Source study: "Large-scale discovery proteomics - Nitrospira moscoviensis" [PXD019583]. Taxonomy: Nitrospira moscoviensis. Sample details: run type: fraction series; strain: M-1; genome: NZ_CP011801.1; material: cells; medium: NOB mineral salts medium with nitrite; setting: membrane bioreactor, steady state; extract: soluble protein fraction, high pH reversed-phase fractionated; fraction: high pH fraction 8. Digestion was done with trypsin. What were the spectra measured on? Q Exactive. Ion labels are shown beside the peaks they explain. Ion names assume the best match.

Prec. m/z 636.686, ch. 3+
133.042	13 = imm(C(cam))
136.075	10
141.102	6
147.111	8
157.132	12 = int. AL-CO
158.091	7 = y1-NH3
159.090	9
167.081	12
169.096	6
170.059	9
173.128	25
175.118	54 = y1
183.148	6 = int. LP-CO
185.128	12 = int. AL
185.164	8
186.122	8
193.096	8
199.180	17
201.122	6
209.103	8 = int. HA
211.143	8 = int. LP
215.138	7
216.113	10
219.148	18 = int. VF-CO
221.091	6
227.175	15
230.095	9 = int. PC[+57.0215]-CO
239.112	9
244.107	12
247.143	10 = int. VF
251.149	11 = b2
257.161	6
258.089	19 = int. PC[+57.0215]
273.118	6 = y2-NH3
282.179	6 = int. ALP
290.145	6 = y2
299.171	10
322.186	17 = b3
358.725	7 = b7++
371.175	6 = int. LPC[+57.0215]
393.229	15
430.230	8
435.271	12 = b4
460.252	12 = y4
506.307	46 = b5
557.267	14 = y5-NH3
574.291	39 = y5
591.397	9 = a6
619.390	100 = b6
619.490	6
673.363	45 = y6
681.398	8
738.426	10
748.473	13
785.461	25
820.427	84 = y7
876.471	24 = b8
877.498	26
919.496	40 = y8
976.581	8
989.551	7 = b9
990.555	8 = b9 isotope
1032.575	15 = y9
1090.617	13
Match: IHALALPC[+57.0215]LVFVNGLDR (prob. 99%)
Share of listed intensity explained: 67%
Bonds covered: 14 of 16
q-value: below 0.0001
Protein: Elongation factor G (fusA, A0A0K2GC98)
Position in protein: 122-138
Taxon: Nitrospira moscoviensis
Observed mass: 1907.036 Da
Residues the ladder does not order: I1-H2, G14-L15